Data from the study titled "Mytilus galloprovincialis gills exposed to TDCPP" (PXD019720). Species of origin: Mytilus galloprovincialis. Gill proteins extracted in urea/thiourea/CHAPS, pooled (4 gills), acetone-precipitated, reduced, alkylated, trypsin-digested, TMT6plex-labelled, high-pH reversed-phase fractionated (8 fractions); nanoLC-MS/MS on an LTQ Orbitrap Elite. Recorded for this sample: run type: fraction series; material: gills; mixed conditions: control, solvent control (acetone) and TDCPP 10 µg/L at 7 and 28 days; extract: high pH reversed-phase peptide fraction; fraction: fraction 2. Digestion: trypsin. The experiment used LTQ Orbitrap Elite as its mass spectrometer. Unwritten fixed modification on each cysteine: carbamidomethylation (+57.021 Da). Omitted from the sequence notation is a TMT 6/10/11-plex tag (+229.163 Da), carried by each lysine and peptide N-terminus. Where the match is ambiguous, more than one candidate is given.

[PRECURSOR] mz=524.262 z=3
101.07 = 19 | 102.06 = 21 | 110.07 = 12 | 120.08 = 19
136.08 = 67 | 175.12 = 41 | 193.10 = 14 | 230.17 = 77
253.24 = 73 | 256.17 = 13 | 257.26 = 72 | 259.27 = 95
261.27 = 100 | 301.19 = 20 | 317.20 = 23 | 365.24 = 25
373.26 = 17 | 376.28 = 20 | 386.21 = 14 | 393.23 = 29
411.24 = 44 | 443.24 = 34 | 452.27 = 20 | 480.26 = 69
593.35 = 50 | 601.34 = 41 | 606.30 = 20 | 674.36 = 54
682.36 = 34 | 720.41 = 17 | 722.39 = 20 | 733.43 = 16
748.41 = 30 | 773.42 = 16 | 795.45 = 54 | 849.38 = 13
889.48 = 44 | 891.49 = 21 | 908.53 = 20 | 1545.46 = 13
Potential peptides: {"SYLEQDYGPNR": "high, 99%"}
Modified residues: only the fixed ones
Chemical formula: C66[13C]4H104N17[15N]O23
Bonds covered: 8 of 10
Fragment annotation: y1 at 175.12 | y3 at 386.21 | y4 at 443.24 | y5 at 606.30 | y7 at 849.38 | b1 at 317.20 | b2 at 480.26 | b3 at 593.35 | b4 at 722.39 | a2 at 452.27 | Imm-Q at 101.07 | Imm-E at 102.06 | Imm-Y at 136.08 | intact tag at 230.17